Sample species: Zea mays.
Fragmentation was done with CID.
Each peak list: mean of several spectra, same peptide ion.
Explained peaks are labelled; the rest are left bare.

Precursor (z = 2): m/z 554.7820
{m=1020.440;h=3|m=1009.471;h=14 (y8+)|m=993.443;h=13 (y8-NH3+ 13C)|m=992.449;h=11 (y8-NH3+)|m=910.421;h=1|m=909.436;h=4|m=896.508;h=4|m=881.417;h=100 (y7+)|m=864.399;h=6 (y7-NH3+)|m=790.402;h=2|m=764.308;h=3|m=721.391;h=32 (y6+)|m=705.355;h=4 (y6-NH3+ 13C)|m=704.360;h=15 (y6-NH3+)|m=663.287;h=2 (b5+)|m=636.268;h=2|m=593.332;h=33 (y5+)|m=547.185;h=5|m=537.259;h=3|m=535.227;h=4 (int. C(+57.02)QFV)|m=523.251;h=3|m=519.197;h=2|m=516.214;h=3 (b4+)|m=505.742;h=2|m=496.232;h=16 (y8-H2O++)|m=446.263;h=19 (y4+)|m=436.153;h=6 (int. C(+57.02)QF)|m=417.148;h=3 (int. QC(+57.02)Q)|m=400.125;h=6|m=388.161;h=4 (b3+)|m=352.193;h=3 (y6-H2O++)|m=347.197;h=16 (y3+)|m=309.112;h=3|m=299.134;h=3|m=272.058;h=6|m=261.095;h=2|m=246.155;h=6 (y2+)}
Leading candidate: VQC(+57.02)QFVTAR
Probability: 0.99
Not ruled out: none
Matched intensity: 85%
Stretches of unproven order: A8-R9